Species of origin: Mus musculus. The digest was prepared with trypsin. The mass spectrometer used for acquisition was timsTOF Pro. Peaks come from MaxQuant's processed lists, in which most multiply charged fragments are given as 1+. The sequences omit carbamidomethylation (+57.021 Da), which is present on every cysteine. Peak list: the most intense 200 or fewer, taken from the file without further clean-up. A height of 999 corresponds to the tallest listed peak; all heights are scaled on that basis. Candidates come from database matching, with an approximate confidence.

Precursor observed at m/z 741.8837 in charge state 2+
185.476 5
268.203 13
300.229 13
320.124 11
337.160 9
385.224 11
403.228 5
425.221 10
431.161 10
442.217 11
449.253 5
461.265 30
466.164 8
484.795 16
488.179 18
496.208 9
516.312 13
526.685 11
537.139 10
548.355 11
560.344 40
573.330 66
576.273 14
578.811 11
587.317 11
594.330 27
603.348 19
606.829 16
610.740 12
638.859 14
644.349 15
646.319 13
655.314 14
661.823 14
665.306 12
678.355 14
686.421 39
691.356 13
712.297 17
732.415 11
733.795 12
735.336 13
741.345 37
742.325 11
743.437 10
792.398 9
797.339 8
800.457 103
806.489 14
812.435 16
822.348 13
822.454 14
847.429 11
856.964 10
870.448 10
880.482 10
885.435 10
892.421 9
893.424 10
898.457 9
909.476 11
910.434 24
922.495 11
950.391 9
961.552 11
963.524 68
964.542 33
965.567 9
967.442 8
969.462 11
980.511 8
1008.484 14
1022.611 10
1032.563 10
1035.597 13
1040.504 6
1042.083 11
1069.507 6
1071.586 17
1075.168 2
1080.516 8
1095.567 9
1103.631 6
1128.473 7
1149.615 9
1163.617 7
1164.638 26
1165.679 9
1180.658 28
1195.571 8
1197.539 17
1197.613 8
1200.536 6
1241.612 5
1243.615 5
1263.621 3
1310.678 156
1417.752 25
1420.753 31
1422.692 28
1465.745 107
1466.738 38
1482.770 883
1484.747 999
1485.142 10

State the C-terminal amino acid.
R, that is, arginine.

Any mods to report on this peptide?
Yes. On the peptide: oxidation on M3 and lactylation on K4.

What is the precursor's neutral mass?
The expression (m/z − 1.00728) × 2 evaluates to 1481.753 Da.

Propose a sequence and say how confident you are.
TAM(+15.99)K(+72.02)YNLGLDLR
Probability: 0.90
Lower-ranked matches: nothing close

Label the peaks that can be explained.
1310.678 is y10, 800.457 is y7, 963.524 is y8, 573.330 is y5, 686.421 is y6, 910.434 is b7, 646.319 is b11-NH3²⁺, 691.356 is y11²⁺, 516.312 is y4, 665.306 is b5-H2O, 320.124 is b3, 385.224 is y3-H2O, 893.424 is b7-NH3, 892.421 is b7-H2O, 797.339 is b6, 1195.571 is b10, 967.442 is b8, 1080.516 is b9, 1163.617 is y9, 403.228 is y3